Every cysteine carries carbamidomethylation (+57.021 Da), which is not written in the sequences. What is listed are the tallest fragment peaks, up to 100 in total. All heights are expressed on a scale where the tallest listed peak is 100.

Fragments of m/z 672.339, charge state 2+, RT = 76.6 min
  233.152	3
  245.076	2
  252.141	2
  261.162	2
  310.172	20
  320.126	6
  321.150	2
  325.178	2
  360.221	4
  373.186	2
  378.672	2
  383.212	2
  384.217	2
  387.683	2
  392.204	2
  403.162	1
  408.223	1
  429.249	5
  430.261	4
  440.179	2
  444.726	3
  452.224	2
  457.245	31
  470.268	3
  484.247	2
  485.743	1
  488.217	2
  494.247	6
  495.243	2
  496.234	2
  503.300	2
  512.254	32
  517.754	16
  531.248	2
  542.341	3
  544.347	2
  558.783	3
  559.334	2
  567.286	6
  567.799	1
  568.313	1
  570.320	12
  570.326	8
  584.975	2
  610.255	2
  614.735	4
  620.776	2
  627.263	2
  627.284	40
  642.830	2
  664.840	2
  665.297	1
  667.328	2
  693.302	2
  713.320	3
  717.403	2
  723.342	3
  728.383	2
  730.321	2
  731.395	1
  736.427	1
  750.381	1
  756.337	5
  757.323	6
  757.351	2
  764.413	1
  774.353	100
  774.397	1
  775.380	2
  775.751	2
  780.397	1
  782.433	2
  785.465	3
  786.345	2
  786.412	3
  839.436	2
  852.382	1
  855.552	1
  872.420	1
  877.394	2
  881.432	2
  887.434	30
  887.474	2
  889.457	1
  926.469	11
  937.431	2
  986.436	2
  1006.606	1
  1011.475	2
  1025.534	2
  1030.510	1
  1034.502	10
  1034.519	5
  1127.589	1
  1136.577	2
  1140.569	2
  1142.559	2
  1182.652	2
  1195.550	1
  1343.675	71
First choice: [Gln->pyro-Glu]-QVVFIFDEAHR
Probability: 99%
Molecular formula: C63H90N16O17 | Share of listed intensity explained: 69% | Backbone bonds with an ion: 7 of 10 | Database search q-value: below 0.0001 | Organism: Flavobacterium johnsoniae | Observed mass: 1342.663 Da | Order taken from the database: Q1-V2, A9-R11
Peak annotations: 774.35 is y6 | 1343.68 is p | 627.28 is y5 | 512.25 is y4 | 457.25 is b4 | 887.43 is y7 | 310.17 is b3 | 517.75 is y8++ | 1034.50 is y8 | 570.33 is b5 | 757.32 is y6-NH3 | 494.25 is y4-H2O | 567.29 is y9++ | 429.25 is a4 | 756.34 is y6-H2O | 558.78 is y9-NH3++ | 378.67 is y6-H2O++ | 610.26 is y5-NH3 | 387.68 is y6++ | 245.08 is DE internal | 717.40 is b6 | 383.21 is y3
Probably co-isolated: GFDVSGFFQGVGK, 2+, precursor 672.83. Ions: 360.22 is y4 | 839.44 is y8 | 926.47 is y9 | 1025.53 is y10 | 1140.57 is y11

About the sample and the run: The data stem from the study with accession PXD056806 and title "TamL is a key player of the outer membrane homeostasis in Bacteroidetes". The origin of the sample is Flavobacterium johnsoniae. Experimental condition: medium: CYE medium. enzyme=trypsin. Measured on timsTOF Pro.